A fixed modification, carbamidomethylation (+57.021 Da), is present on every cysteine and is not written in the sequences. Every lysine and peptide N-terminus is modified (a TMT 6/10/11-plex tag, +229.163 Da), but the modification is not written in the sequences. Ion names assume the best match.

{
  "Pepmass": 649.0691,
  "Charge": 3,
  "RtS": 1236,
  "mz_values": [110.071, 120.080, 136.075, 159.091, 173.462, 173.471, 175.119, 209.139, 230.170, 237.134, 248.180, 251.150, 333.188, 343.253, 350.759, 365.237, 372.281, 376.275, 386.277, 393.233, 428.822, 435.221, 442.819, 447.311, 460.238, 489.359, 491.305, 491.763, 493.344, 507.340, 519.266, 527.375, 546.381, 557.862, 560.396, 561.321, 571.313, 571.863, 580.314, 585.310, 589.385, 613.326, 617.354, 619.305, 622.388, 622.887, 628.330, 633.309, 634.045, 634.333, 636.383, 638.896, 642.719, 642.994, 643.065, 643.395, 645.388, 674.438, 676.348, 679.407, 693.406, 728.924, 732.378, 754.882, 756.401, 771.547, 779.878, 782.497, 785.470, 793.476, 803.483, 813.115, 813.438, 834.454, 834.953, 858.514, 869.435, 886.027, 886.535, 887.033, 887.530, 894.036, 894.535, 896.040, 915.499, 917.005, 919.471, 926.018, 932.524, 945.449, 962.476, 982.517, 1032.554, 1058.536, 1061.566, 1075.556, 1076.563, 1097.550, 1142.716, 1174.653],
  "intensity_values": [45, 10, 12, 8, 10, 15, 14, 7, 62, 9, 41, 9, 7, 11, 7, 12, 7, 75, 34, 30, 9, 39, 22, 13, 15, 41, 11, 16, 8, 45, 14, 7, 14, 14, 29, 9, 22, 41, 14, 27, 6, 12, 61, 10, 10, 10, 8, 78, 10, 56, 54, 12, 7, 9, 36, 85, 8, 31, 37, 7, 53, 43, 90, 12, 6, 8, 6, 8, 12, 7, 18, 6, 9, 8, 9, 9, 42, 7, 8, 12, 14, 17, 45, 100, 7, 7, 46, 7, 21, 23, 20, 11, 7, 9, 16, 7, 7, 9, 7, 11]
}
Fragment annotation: y1 +K at 376.28 | y2 +L at 489.36 | y3 +A at 560.40 | y4 +N at 674.44 | y5 +E at 803.48 | y6 +Q(deam) at 932.52 | y7 +E at 1061.57 | y8 +L at 1174.65 | b2++ +KL at 350.76 | b3 +A at 771.55 | b3++ at 386.28 | b4++ +L at 442.82 | b5++ +E at 507.34 | b6 +Q(deam) at 1142.72 | b6++ at 571.86 | b7++ +E at 636.38 | b8++ +N at 693.41 | b9++ +A at 728.92 | b10++ +L at 785.47 | y6-NH3 at 915.50 | precursor-H2O+++ at 643.07 | precursor-NH3+++ at 643.40 | tag ion at 230.17
Call: KLALEQ(deam)ENALK
Probability correct: 0.99
Modified residues: deamidation on Q6
Formula: C79[13C]12H156N17[15N]3O25
Monoisotopic mass: 1944.1864 Da
Precursor mass error: -0.5 ppm
Matched intensity: 35%
Bond coverage: 9 of 10
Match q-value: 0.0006
Taxon: Chaetomium thermophilum

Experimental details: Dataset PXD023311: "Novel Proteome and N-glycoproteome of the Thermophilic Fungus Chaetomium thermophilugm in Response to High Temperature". Taxonomy: Thermochaetoides thermophila. Protease: trypsin. The measurements used Q Exactive Plus as the mass spectrometer and HCD for fragmentation.